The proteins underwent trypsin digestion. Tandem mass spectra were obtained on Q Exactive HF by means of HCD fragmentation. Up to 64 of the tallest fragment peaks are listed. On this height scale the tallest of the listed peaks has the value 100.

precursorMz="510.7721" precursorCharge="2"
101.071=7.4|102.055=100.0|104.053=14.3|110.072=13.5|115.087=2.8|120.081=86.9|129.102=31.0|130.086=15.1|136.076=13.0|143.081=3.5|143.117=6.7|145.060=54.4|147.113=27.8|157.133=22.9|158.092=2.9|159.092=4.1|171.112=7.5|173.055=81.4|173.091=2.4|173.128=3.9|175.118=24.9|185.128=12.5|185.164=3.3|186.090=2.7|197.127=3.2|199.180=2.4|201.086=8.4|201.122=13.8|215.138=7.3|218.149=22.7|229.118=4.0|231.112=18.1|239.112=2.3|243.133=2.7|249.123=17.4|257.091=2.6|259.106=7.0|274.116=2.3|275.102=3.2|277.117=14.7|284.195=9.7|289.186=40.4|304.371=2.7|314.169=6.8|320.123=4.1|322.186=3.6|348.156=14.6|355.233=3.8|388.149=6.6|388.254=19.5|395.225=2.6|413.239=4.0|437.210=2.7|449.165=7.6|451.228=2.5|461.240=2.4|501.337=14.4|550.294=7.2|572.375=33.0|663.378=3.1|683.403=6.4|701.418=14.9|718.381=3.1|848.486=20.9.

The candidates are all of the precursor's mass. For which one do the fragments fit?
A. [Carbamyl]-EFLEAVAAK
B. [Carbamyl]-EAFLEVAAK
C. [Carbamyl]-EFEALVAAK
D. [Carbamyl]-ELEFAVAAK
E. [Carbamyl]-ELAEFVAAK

The answer is C. Tally of matched b and y ions: 8 for A, 6 for B, 11 for C, 6 for D and 6 for E.

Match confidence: 90%
Fragment ions:
y1	147.113
y2	218.149
y3	289.186
y4	388.254
y5	501.337
y6	572.375
y7	701.418
y8	848.486
b1	173.055
b2	320.123
b3	449.165
y1-H2O	129.102
y1-NH3	130.086
y2-NH3	201.122
y7-H2O	683.403
a1	145.060
internal AA-CO	115.087
internal AA	143.081
internal VA-CO	143.117
internal AL-CO	157.133
internal VA	171.112
internal EA-CO	173.091
internal AL	185.128
internal EA	201.086
internal FE-CO	249.123
internal FE-H2O	259.106
internal FE	277.117
internal ALV	284.195
internal EAL	314.169
internal FEA	348.156
internal ALVA	355.233
internal EALV	413.239
internal FEAL	461.240
imm E	102.055
imm F	120.081